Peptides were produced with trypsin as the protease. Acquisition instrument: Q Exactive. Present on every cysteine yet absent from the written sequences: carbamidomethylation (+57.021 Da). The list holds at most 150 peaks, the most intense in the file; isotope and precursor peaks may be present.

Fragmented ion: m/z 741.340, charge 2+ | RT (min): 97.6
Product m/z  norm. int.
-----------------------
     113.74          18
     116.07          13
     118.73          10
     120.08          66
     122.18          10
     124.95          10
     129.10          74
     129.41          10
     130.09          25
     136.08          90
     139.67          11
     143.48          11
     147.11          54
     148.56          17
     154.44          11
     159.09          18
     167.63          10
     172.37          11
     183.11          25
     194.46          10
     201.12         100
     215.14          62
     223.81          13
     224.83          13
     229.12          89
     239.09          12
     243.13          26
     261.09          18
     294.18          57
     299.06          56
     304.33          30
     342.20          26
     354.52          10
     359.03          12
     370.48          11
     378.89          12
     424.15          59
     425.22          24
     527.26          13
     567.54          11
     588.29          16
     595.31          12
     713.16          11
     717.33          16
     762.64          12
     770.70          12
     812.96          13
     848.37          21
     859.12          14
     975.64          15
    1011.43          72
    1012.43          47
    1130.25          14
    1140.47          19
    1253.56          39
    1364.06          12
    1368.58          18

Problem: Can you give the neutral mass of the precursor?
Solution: 1480.665 Da [(m/z − 1.00728) × 2].

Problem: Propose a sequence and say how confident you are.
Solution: IDLEYMEYMFK
Probability: 99%

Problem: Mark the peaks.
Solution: 201.12 (a(2)), 136.08 (imm Y), 229.12 (b(2)), 129.10 (y(1)-18), 1011.43 (y(7)), 120.08 (imm F), 215.14 (int LE-28), 424.15 (int EYM), 294.18 (y(2)), 147.11 (y(1)), 1012.43 (y(7) M+1), 1253.56 (y(9)), 243.13 (int LE), 342.20 (b(3)), 130.09 (y(1)-17), 425.22 (y(3)), 848.37 (y(6)), 1140.47 (y(8)), 1368.58 (y(10)), 261.09 (int ME), 588.29 (y(4)), 717.33 (y(5))

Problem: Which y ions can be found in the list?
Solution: y1, y2, y3, y4, y5, y6, y7, y8, y9 and y10.

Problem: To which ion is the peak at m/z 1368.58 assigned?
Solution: At m/z 1368.58: y(10), corresponding to the last 10 residues (DLEYMEYMFK), charge 1+.

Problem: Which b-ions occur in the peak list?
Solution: b2 and b3.